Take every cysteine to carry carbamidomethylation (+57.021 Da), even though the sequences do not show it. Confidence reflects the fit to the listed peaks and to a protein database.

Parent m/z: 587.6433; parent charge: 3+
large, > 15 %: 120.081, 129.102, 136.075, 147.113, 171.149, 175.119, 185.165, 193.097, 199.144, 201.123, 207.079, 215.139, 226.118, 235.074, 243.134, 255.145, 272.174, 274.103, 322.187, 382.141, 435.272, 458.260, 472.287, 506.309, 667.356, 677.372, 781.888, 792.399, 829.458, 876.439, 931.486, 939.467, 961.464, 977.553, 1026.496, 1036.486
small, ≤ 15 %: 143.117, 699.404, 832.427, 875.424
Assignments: 175.119 -> y1+ | 977.553 -> y9+ | 667.356 -> y12++ | 781.888 -> y14++ | 199.144 -> b2+ | 171.149 -> a2+ | 322.187 -> int(HLA)
Sequence: VVNDPQMPHLAEALAR (confidence 90%)
Formula: C76H125N23O23S
Calculated monoisotopic mass: 1759.9039 Da
Precursor mass error: +2.3 ppm
Species: Rhizobium johnstonii
Stretches of unproven order: N3-D4, P5-M7, P8-A15

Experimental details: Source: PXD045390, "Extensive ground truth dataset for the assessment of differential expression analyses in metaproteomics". Protein digestion was performed with trypsin. Fragmentation was carried out by HCD, with Orbitrap Exploris 480 as the instrument.